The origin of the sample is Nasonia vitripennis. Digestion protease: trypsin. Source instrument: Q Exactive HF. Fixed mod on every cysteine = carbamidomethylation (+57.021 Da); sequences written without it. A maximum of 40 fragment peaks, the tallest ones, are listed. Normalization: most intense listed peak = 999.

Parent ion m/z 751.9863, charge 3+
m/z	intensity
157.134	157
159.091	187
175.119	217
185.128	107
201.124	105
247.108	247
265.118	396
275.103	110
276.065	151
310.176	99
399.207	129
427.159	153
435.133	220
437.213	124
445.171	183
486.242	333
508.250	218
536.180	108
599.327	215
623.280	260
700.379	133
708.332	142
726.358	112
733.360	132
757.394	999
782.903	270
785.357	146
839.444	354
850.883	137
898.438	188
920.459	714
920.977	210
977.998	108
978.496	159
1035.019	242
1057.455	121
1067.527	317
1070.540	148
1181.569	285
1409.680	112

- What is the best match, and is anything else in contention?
    EYCTMCDLNFYGTLSSHR, 0.99

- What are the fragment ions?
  {"175.119": "y1", "201.124": "internal-LS", "265.118": "a2", "275.103": "b2-H2O", "276.065": "internal-CD", "399.207": "y3", "435.133": "b3-H2O", "486.242": "y4", "536.180": "b4-H2O", "599.327": "y5", "700.379": "y6", "757.394": "y7", "785.357": "y13²⁺", "850.883": "y14²⁺", "920.459": "y8", "1067.527": "y9", "1181.569": "y10", "1409.680": "y12"}